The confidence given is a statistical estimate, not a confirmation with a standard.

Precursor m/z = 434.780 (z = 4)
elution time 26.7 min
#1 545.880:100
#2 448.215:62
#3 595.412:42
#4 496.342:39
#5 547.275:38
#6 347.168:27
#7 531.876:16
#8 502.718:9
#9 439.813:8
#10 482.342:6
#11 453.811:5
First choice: VRPVKKVALVVVTGDR (0.90)
PTMs: none
Calculated mass: 1735.0832 Da
Explained intensity: 77%
Backbone bonds with an ion: 5 of 15
Precursor neutral mass: 1735.091 Da
Order taken from the database: V1-L9, G14-R16
Assignments:
mz,ion
347.168,y3
448.215,y4
496.342,b9^2
545.880,b10^2
595.412,b11^2

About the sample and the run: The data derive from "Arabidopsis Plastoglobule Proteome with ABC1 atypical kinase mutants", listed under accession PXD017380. Organism(s): Arabidopsis thaliana. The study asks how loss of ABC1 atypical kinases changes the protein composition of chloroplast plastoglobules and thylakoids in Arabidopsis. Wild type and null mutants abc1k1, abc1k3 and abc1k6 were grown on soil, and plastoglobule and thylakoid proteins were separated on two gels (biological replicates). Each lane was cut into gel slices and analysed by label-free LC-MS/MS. Conditions of this sample: strain: Col-0; time: 2.5 weeks growth; medium: soil, 16 hour photoperiod. The sample was digested using trypsin. The data come from Q Exactive.